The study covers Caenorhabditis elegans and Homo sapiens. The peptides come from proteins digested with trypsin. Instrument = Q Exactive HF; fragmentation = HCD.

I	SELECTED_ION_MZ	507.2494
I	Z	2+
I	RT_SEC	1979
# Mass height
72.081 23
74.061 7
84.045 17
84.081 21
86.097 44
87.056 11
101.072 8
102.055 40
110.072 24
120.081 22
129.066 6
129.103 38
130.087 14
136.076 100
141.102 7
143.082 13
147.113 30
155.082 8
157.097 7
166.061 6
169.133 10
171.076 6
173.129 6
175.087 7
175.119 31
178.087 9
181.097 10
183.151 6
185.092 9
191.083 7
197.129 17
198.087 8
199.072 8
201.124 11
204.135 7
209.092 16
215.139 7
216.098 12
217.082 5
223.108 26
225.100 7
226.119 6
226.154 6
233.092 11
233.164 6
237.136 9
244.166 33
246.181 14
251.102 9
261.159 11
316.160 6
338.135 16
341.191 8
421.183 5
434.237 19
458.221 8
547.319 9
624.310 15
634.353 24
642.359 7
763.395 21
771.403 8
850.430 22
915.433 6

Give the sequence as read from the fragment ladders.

For the precursor at m/z 507.2494 in charge state 2+, the neutral mass is 1012.484 Da.

y series | from C-terminus | start H2O + H+ (19.018):
y1 175.119: +156.101 = R
y ion 434.237: +259.118 = maybe C(+57.02) + V, or K + M, or M + Q; order not shown
y ion 547.319: +113.082 = L/I
y ion 634.353: +87.034 = S
y ion 763.395: +129.042 = E
y ion 850.430: +87.035 = S
MH+ - last y ion: 163.06 = Y

Result: YSESL[259.118 Da]R, incomplete where a mass is shown. Any L could be I.

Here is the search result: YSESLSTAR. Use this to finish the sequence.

STA weighs 259.117, for the gap of 259.118.
Calculated mass 1012.483 Da; observed 1012.484 Da.

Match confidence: 99%
Assignments: 74.061 imm T, 84.045 imm E-H2O, 86.097 imm L/I, 102.055 imm E, 136.076 imm Y, 175.119 y1+, 223.108 a2+, 233.092 b2-H2O+, 251.102 b2+, 434.237 y4+, 547.319 y5+, 634.353 y6+, 763.395 y7+, 850.430 y8+